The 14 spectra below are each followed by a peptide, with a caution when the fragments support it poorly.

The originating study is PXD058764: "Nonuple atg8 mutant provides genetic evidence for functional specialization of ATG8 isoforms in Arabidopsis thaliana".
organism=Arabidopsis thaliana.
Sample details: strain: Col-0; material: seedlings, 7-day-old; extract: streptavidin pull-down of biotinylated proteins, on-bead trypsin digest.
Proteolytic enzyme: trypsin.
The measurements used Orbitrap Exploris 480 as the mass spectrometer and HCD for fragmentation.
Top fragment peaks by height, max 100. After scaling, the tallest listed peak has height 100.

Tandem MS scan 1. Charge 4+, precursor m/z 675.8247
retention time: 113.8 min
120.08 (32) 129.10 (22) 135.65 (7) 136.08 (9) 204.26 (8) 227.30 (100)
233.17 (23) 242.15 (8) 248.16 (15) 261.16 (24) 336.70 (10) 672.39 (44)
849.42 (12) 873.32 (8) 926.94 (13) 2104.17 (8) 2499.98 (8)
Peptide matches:
1. LFIQTMDPADEDKFDFDPLDVTK: 0.60
Marked peaks:
120.08 → immonium F
129.10 → y1-18
233.17 → a2
242.15 → IQ internal
248.16 → y2
261.16 → b2
336.70 → y6^2
672.39 → y6
849.42 → b7

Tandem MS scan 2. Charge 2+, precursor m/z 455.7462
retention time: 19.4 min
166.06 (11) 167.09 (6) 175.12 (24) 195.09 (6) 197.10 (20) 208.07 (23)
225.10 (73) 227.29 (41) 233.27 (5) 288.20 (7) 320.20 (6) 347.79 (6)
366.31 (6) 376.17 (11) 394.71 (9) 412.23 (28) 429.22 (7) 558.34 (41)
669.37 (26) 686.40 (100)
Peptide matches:
1. SHQNGVIR: 0.99
Molecular formula: C37H63N15O12
Matched intensity: 70%
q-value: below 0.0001
Order taken from the database: N4-V6
Marked peaks:
175.12 → y1
197.10 → a2
225.10 → b2
288.20 → y2
412.23 → y7^2
558.34 → y5
669.37 → y6-17
686.40 → y6

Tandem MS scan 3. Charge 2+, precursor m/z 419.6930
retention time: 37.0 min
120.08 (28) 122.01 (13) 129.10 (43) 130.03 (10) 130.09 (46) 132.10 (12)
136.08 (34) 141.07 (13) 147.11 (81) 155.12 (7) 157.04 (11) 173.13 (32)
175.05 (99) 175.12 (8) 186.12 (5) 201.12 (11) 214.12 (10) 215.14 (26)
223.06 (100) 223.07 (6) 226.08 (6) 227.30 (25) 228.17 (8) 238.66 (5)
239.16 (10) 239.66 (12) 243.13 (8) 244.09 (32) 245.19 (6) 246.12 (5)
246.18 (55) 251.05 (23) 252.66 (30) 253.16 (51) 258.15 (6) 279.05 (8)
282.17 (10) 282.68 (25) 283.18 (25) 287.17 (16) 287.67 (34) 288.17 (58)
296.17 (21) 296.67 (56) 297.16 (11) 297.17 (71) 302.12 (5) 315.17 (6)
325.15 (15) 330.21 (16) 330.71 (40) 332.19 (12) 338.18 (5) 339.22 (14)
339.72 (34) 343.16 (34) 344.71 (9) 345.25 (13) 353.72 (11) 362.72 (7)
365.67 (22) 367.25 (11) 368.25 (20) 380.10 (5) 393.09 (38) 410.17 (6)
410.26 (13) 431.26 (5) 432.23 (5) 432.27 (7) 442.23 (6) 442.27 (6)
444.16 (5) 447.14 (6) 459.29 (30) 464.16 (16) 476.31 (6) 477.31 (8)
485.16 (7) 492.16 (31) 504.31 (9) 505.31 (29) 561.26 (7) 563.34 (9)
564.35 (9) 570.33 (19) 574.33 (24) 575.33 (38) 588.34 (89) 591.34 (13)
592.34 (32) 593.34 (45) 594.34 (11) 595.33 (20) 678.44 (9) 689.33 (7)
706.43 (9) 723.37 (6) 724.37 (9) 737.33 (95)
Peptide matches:
1. TC(mmts)ENVVK: 0.99
Molecular formula: C33H59N9O12S2
Matched intensity: 34%
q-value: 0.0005
Order taken from the database: none
Marked peaks:
129.10 → y1-18
130.09 → y1-17
147.11 → y1
223.06 → a2
228.17 → y2-18
246.18 → y2
251.05 → b2
325.15 → ENV-18 internal
343.16 → ENV internal
345.25 → y3
380.10 → b3
393.09 → C(mmts)EN internal
442.23 → ENVV internal
442.27 → y4-17
459.29 → y4
492.16 → C(mmts)ENV internal
570.33 → y5-18
588.34 → y5
737.33 → y6

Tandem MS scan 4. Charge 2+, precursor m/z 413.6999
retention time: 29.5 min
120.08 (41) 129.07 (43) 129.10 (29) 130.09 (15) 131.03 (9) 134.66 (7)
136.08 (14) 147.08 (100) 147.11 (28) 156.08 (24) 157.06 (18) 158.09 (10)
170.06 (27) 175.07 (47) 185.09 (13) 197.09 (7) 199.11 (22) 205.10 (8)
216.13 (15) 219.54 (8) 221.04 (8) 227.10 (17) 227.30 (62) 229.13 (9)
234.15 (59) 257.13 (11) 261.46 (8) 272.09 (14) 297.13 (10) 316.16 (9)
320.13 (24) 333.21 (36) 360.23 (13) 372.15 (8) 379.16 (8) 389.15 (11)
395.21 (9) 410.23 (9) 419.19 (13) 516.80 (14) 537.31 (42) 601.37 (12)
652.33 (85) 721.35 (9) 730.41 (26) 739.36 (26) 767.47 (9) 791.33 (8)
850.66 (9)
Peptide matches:
1. SSDGFVSK: 0.99
Molecular formula: C35H55N9O14
Matched intensity: 57%
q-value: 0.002
Order taken from the database: G4-F5
Marked peaks:
120.08 → immonium F
129.10 → y1-18
130.09 → y1-17
147.08 → a2
147.11 → y1
157.06 → b2-18
175.07 → b2
205.10 → GF internal
216.13 → y2-18
234.15 → y2
272.09 → b3-18
320.13 → DGF internal
333.21 → y3
419.19 → DGFV internal
537.31 → y5
652.33 → y6
721.35 → y7-18
739.36 → y7

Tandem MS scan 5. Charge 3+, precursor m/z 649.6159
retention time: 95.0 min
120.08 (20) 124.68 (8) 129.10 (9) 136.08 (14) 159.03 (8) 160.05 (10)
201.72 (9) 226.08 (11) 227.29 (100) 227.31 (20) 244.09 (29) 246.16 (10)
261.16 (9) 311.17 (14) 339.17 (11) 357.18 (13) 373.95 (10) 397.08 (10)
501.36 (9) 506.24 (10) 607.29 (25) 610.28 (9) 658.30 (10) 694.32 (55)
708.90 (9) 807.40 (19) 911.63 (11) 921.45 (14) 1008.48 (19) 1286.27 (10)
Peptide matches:
1. ENIFC(mmts)SQASNLSTEMAR: 0.99
Molecular formula: C78H127N23O29S3
Matched intensity: 46%
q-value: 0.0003
Order taken from the database: E1-N2, F4-A8, E14-M15, A16-R17
Marked peaks:
120.08 → immonium F
226.08 → b2-18
244.09 → b2
246.16 → y2
339.17 → b3-18
357.18 → b3
506.24 → y4
607.29 → y5
694.32 → y6
807.40 → y7
921.45 → y8
1008.48 → y9

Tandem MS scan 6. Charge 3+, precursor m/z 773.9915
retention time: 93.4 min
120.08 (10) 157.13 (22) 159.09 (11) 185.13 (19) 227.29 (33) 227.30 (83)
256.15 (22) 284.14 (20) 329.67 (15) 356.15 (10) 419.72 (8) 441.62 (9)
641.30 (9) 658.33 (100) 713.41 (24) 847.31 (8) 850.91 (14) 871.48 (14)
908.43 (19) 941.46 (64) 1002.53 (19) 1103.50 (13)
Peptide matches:
1. C(mmts)PEEGWVMQDGTPWPGNNTR: 0.60
Marked peaks:
159.09 → immonium W
256.15 → PW-28 internal
284.14 → PW internal
329.67 → y6^2
356.15 → PEE internal
641.30 → y6-17
658.33 → y6
847.31 → b7
908.43 → y16^2
941.46 → y8

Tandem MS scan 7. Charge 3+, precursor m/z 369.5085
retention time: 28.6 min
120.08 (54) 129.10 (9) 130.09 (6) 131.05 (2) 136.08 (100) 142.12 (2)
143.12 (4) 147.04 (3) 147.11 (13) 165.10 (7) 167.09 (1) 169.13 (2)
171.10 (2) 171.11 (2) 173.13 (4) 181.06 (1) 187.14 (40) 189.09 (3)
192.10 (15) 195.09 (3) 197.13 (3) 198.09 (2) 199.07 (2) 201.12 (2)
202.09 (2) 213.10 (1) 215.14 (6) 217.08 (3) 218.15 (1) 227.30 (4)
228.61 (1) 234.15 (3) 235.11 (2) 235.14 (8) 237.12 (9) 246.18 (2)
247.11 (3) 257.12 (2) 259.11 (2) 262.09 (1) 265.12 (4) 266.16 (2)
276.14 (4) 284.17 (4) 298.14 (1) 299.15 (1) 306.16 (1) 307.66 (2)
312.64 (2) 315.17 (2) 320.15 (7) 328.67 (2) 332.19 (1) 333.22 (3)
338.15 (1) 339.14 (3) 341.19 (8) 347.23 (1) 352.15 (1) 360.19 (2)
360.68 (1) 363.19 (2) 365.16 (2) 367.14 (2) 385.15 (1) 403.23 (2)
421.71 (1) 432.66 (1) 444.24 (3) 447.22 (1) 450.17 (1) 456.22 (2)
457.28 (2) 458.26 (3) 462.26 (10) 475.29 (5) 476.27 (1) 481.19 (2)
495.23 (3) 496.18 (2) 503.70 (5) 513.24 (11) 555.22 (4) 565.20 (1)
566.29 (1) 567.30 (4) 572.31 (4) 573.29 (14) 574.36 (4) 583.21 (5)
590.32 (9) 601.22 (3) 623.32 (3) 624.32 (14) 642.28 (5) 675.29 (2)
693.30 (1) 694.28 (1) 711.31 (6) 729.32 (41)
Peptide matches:
1. YTISEGDGHK: 0.99
Molecular formula: C47H71N13O18
Matched intensity: 42%
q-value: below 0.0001
Order taken from the database: Y1-T2
Marked peaks:
129.10 → y1-18
130.09 → y1-17
136.08 → immonium Y
147.11 → y1
171.10 → y3^2
228.61 → y4^2
237.12 → a2
247.11 → b2-18
257.12 → y5^2
265.12 → b2
266.16 → y2-18
284.17 → y2
312.64 → y6-18^2
341.19 → y3
360.19 → b3-18
365.16 → y7^2
367.14 → GDGH internal
421.71 → y8^2
447.22 → b4-18
456.22 → y4
495.23 → y5-18
513.24 → y5
642.28 → y6
711.31 → y7-18
729.32 → y7

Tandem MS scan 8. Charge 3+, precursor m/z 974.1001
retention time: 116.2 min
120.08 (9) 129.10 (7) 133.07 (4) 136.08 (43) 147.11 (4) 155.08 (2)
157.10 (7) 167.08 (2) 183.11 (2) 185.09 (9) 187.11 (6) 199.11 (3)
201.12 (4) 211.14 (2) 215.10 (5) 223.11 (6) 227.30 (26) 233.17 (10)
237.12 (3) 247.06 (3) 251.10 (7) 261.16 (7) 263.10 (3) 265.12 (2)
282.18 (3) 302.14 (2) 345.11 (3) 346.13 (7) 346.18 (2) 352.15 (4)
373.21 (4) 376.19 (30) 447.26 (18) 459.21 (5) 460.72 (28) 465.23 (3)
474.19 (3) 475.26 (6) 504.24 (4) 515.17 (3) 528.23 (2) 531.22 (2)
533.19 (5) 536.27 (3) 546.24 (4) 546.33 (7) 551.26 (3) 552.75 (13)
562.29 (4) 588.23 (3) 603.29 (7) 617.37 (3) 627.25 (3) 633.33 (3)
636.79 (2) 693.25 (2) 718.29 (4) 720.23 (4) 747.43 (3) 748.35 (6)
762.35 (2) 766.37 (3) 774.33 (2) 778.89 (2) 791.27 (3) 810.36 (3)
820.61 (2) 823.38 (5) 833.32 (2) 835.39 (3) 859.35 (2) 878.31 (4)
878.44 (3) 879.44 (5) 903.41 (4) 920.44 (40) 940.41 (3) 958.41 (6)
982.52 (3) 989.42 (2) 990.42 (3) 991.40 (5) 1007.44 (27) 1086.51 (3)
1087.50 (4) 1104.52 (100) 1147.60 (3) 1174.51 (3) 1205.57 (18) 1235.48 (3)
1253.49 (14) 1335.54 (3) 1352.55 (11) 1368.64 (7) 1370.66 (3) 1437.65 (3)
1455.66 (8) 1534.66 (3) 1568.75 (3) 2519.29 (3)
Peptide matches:
1. LFDVSADSGDPC(mmts)VLSYTPSPGC(mmts)AVNSVK: 0.99
Molecular formula: C124H194N30O43S4
Matched intensity: 78%
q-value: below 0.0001
Order taken from the database: L1-F2, G9-D10, P11-C12, N25-V27
Marked peaks:
120.08 → immonium F
129.10 → y1-18
136.08 → immonium Y
147.11 → y1
155.08 → PG internal
157.10 → PS-28 internal
167.08 → PS-18 internal
183.11 → LS-18 internal
185.09 → PS internal
187.11 → VS internal
199.11 → TP internal
201.12 → LS internal
215.10 → DV internal
223.11 → SY-28 internal
233.17 → a2
237.12 → YT-28 internal
247.06 → PC(mmts) internal
251.10 → SY internal
261.16 → b2
263.10 → FD internal
265.12 → YT internal
302.14 → DVS internal
346.13 → PC(mmts)V internal
352.15 → SYT internal
376.19 → b3
447.26 → y4
459.21 → PC(mmts)VL internal
460.72 → y9^2
465.23 → LSYT internal
474.19 → PGC(mmts)AV internal
475.26 → b4
504.24 → y10^2
546.24 → PC(mmts)VLS internal
546.33 → y5
562.29 → b5
588.23 → PGC(mmts)AVN internal
603.29 → y12^2
617.37 → y6
633.33 → b6
748.35 → b7
766.37 → y7
823.38 → y8
835.39 → b8
903.41 → y9-17
920.44 → y9
989.42 → b10-18
990.42 → b10-18 13C
1007.44 → b10
1086.51 → y11-18
1087.50 → y11-17
1104.52 → y11
1205.57 → y12
1235.48 → b12-18
1253.49 → b12
1352.55 → b13
1368.64 → y13
1437.65 → y14-18
1455.66 → y14
1534.66 → b15-18
1568.75 → y15

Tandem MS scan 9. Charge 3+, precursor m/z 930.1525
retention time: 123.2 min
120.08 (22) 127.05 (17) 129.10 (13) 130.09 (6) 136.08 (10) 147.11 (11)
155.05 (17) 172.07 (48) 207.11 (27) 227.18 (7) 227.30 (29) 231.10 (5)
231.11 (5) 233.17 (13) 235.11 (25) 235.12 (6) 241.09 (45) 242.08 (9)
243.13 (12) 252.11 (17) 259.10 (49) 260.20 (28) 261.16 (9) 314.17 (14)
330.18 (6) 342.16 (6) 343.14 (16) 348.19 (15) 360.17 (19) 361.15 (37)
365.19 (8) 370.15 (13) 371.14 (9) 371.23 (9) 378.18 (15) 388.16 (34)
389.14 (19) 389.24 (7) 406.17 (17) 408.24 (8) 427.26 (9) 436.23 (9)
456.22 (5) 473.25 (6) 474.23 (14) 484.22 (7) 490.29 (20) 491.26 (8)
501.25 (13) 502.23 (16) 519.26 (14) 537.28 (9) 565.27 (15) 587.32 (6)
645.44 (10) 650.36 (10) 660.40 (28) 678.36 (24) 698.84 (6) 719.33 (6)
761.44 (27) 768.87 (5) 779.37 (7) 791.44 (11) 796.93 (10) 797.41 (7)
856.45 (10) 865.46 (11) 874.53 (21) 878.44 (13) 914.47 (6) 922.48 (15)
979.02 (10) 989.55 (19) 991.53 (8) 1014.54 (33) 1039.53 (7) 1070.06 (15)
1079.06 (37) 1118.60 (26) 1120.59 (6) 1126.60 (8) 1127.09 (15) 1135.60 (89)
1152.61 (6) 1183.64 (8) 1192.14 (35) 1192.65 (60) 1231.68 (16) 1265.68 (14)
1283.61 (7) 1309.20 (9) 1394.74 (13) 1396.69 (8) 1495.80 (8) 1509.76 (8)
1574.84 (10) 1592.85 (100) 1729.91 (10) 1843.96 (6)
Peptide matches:
1. GNSFILEAINHPTYLEDLTGLTELK: 0.99
Molecular formula: C126H198N30O41
Matched intensity: 78%
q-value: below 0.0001
Order taken from the database: G1-N2, G20-L21
Marked peaks:
120.08 → immonium F
129.10 → y1-18
130.09 → y1-17
136.08 → immonium Y
147.11 → y1
155.05 → b2-17
172.07 → b2
207.11 → SF-28 internal
227.18 → IL internal
231.10 → TE internal
231.11 → a3
233.17 → FI-28 internal
235.11 → SF internal
235.12 → HP internal
241.09 → b3-18
242.08 → b3-17
243.13 → LE internal
252.11 → NH internal
259.10 → b3
260.20 → y2
261.16 → FI internal
314.17 → LEA internal
330.18 → SFI-18 internal
348.19 → SFI internal
365.19 → INH internal
371.23 → y3-18
378.18 → a4
388.16 → b4-18
389.14 → b4-17
389.24 → y3
406.17 → b4
427.26 → ILEA internal
436.23 → AINH internal
490.29 → y4
491.26 → a5
501.25 → b5-18
502.23 → b5-17
519.26 → b5
660.40 → y6
719.33 → PTYLED internal
761.44 → y7
796.93 → y14^2
856.45 → y15-18^2
865.46 → y15^2
874.53 → y8
922.48 → y16^2
979.02 → y17^2
989.55 → y9
1014.54 → y18^2
1070.06 → y19-18^2
1079.06 → y19^2
1118.60 → y10
1126.60 → y20-18^2
1127.09 → y20-17^2
1135.60 → y20^2
1183.64 → y21-17^2
1192.14 → y21^2
1192.65 → y21^2 13C
1231.68 → y11
1265.68 → y22^2
1309.20 → y23^2
1394.74 → y12
1495.80 → y13
1574.84 → y14-18
1592.85 → y14
1729.91 → y15
1843.96 → y16

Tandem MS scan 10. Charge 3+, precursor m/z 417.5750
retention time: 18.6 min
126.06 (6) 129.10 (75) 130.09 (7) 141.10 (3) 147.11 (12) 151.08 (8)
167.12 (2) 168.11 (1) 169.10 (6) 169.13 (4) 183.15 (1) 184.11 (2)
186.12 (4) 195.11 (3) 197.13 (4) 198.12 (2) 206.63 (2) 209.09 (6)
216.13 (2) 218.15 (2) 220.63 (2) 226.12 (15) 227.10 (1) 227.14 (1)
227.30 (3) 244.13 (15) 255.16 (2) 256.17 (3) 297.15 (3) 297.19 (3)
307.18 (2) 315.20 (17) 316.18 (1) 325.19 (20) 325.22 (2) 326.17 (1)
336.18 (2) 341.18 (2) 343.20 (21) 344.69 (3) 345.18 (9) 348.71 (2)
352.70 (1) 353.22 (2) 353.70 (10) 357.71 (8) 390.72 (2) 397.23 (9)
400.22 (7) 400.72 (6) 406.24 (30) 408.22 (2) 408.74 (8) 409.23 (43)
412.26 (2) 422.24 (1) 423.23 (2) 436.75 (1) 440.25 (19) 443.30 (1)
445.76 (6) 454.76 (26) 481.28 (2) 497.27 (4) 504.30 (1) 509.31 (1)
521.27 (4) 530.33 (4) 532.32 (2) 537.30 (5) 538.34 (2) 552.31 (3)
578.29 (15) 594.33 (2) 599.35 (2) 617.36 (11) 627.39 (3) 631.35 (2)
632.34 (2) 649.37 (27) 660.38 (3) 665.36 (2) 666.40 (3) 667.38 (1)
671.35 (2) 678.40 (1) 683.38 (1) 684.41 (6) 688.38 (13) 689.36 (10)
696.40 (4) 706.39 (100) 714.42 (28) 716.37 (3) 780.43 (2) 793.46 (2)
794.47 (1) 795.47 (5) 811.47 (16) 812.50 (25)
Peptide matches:
1. DKVPPPSSKPAK: 0.99
Molecular formula: C56H95N15O17
Matched intensity: 49%
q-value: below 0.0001
Order taken from the database: D1-K2
Marked peaks:
129.10 → y1-18
130.09 → y1-17
147.11 → y1
216.13 → a2
218.15 → y2
220.63 → b4^2
226.12 → b2-18
227.10 → b2-17
244.13 → b2
297.19 → y3-18
315.20 → y3
325.19 → b3-18
325.22 → KVP internal
326.17 → b3-17
343.20 → b3
348.71 → y7-18^2
357.71 → y7^2
397.23 → y8-18^2
400.22 → PSSK internal
406.24 → y8^2
412.26 → a4
422.24 → b4-18
423.23 → b4-17
440.25 → b4
443.30 → y4
445.76 → y9-18^2
454.76 → y9^2
497.27 → PPSSK internal
504.30 → y10^2
509.31 → a5
530.33 → y5
537.30 → b5
594.33 → PPPSSK internal
599.35 → y6-18
617.36 → y6
696.40 → y7-18
714.42 → y7
793.46 → y8-18
811.47 → y8

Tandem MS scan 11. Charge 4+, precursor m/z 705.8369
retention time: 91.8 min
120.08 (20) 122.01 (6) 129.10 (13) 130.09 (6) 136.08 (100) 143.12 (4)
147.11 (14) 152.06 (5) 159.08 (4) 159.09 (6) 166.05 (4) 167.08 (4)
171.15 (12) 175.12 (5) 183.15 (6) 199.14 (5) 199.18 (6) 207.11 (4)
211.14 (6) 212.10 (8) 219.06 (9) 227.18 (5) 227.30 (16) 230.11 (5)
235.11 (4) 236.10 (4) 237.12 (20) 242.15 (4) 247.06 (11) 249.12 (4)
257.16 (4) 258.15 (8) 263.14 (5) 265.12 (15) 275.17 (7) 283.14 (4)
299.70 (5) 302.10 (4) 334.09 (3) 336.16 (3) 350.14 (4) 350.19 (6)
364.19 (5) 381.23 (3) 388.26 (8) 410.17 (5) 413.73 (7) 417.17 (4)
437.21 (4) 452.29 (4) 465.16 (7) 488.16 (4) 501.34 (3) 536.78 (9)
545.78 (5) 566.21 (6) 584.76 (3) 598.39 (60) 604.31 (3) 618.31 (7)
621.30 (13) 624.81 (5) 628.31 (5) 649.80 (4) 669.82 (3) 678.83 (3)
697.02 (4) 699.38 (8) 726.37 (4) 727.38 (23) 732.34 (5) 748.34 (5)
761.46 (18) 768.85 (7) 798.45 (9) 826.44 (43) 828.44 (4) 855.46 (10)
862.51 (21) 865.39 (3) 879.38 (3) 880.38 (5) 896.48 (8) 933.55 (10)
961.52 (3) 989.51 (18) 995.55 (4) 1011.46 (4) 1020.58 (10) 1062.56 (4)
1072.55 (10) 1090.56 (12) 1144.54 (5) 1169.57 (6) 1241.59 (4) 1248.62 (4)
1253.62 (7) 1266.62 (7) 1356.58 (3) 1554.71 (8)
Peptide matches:
1. VVDREQVYTYADDPC(mmts)SATYPLIQK: 0.99
Molecular formula: C124H190N30O41S2
Matched intensity: 73%
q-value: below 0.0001
Order taken from the database: D3-Q6, A11-D13
Marked peaks:
129.10 → y1-18
130.09 → y1-17
136.08 → immonium Y
147.11 → y1
159.08 → SA internal
171.15 → a2
183.15 → PL-28 internal
199.14 → b2
199.18 → LI-28 internal
207.11 → YA-28 internal
211.14 → PL internal
219.06 → PC(mmts)-28 internal
227.18 → LI internal
235.11 → YA internal
237.12 → YT-28 internal
242.15 → IQ internal
247.06 → PC(mmts) internal
257.16 → y2-18
258.15 → y2-17
263.14 → VY internal
265.12 → YT internal
275.17 → y2
299.70 → y5^2
302.10 → ADD internal
334.09 → PC(mmts)S internal
336.16 → TYA internal
350.14 → YAD internal
364.19 → b6^2
381.23 → y6^2
388.26 → y3
413.73 → b7^2
452.29 → PLIQ internal
465.16 → YADD internal
501.34 → y4
536.78 → b9-18^2
545.78 → b9^2
598.39 → y5
618.31 → b10-18^2
624.81 → y11-18^2
699.38 → a6
727.38 → b6
761.46 → y6
768.85 → b13-18^2
798.45 → a7
826.44 → b7
862.51 → y7
933.55 → y8
961.52 → a8
989.51 → b8
1020.58 → y9
1062.56 → a9
1072.55 → b9-18
1090.56 → b9
1169.57 → y10
1248.62 → y11-18
1253.62 → b10
1266.62 → y11
1554.71 → b13

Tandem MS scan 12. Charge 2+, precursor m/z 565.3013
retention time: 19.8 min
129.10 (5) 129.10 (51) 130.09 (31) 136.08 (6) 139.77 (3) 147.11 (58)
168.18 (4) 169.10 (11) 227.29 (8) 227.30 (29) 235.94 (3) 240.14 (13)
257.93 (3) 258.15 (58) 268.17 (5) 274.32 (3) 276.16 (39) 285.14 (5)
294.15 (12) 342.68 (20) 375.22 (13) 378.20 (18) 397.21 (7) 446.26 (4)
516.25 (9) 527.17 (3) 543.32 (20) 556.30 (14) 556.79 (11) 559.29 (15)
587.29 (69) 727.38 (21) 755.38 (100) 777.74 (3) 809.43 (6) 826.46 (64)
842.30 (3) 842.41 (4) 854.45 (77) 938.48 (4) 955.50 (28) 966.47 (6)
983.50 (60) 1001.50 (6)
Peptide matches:
1. RTGNSAPAVEK: 0.99
Molecular formula: C46H80N16O17
Matched intensity: 90%
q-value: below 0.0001
Order taken from the database: R1-S5
Marked peaks:
129.10 → y1-18
130.09 → y1-17
147.11 → y1
169.10 → AP internal
240.14 → APA internal
258.15 → y2-18
268.17 → PAV internal
276.16 → y2
285.14 → b6-18^2
294.15 → b6^2
342.68 → b7^2
375.22 → y3
378.20 → b8^2
397.21 → PAVE internal
446.26 → y4
516.25 → b5
543.32 → y5
556.30 → parent-18^2
556.79 → parent-17^2
559.29 → a6
587.29 → b6
727.38 → a8
755.38 → b8
826.46 → a9
854.45 → b9
955.50 → y10-18
966.47 → b10-17
983.50 → b10

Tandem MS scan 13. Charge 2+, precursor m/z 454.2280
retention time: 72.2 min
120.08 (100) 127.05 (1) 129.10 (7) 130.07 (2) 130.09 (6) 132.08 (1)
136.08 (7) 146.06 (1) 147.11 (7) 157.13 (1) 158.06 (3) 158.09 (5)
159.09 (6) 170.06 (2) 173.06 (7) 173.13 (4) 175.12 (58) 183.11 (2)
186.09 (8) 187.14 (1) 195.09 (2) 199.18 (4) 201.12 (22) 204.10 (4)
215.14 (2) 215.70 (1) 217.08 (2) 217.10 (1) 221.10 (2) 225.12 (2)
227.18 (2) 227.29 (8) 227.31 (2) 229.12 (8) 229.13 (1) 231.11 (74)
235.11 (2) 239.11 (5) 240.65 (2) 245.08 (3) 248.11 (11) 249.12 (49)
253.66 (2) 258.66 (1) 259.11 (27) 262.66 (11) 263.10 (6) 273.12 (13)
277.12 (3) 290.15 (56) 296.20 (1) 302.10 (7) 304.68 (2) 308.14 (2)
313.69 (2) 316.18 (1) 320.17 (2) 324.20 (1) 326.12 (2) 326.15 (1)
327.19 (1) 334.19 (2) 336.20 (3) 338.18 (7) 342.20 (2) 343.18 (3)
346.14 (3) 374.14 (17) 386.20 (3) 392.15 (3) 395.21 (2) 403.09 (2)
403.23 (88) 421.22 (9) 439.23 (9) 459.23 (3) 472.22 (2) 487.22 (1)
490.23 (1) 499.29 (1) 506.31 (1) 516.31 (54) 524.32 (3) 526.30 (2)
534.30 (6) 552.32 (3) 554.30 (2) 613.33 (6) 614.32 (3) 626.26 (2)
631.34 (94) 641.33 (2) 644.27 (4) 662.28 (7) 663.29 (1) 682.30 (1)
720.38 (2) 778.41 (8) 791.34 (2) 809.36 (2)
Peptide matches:
1. EFDLIDR: 0.99
Molecular formula: C40H62N10O14
Matched intensity: 67%
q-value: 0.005
Protein: Peroxidase 57 (PER57, Q43729)
Order taken from the database: none
Marked peaks:
120.08 → immonium F
158.09 → y1-17
175.12 → y1
199.18 → LI-28 internal
201.12 → DL-28 internal
227.18 → LI internal
229.12 → DL internal
235.11 → FD-28 internal
249.12 → a2
258.66 → y4^2
259.11 → b2-18
263.10 → FD internal
273.12 → y2-17
277.12 → b2
290.15 → y2
316.18 → y5^2
342.20 → DLI internal
374.14 → b3-18
386.20 → y3-17
392.15 → b3
403.23 → y3
487.22 → b4-18
499.29 → y4-17
516.31 → y4
613.33 → y5-18
614.32 → y5-17
631.34 → y5
778.41 → y6

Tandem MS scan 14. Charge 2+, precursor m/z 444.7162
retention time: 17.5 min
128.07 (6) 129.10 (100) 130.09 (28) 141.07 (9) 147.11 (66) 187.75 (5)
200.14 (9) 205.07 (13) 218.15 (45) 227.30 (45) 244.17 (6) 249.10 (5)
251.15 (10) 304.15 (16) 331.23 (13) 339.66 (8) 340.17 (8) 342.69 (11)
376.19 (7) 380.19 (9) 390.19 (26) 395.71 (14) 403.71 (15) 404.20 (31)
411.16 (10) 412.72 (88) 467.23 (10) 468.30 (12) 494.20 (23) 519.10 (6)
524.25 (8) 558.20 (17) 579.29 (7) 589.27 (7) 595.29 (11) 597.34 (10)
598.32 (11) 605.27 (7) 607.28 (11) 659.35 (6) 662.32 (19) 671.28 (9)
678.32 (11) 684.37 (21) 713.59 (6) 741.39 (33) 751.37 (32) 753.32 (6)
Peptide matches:
1. M(ox)GSEHLAK: 0.99
Molecular formula: C36H61N11O13S
Matched intensity: 63%
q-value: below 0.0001
Order taken from the database: none
Marked peaks:
129.10 → y1-18
130.09 → y1-17
141.07 → b2-64
147.11 → y1
200.14 → y2-18
205.07 → b2
218.15 → y2
331.23 → y3
342.69 → y6^2
380.19 → EHL internal
411.16 → GSEH internal
412.72 → parent-64^2
467.23 → SEHL internal
468.30 → y4
494.20 → b5-64
558.20 → b5
597.34 → y5
607.28 → b6-64
671.28 → b6
678.32 → b7-64
684.37 → y6
741.39 → y7